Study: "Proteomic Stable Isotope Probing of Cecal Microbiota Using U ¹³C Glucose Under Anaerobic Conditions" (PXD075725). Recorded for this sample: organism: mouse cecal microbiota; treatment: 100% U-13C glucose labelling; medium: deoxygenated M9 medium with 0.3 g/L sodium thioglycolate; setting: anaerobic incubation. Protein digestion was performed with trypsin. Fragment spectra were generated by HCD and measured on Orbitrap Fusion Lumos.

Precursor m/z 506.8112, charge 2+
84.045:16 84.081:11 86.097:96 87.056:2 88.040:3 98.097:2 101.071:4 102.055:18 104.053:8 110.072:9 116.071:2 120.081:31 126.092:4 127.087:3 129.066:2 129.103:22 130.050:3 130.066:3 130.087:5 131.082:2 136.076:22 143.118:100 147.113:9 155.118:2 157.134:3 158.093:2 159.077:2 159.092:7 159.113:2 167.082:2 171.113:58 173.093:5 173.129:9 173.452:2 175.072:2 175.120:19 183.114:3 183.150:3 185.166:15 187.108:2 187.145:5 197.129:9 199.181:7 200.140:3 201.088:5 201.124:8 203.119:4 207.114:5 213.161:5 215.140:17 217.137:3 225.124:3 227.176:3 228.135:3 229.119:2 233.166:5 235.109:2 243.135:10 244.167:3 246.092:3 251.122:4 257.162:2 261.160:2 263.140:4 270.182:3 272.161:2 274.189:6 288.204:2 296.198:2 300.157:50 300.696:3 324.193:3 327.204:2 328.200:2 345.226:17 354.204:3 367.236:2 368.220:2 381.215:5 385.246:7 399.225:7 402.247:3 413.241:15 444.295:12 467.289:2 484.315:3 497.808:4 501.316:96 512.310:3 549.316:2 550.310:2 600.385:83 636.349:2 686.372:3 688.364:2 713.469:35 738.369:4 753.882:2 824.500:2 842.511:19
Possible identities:
* GLEIVGVAVR (almost certain, 99%)
Error: +0.2 ppm
Intensity explained: 70%
Matched peaks: 84.045 -> imm(E-18); 86.097 -> imm(L/I); 102.055 -> imm(E); 143.118 -> a2; 158.093 -> y1-17; 171.113 -> b2; 175.120 -> y1; 185.166 -> internal IV-28; 213.161 -> internal IV; 215.140 -> internal LE-28; 225.124 -> internal LE-18; 228.135 -> internal GVA; 243.135 -> internal LE; 257.162 -> y2-17; 270.182 -> internal IVG; 272.161 -> a3; 274.189 -> y2; 300.157 -> b3; 300.696 -> y6^2; 327.204 -> internal VGVA; 328.200 -> y3-17; 345.226 -> y3; 385.246 -> a4; 399.225 -> internal EIVG; 413.241 -> b4; 444.295 -> y4; 484.315 -> a5; 497.808 -> parent-18^2; 501.316 -> y5; 512.310 -> b5; 600.385 -> y6; 713.469 -> y7; 824.500 -> y8-18; 842.511 -> y8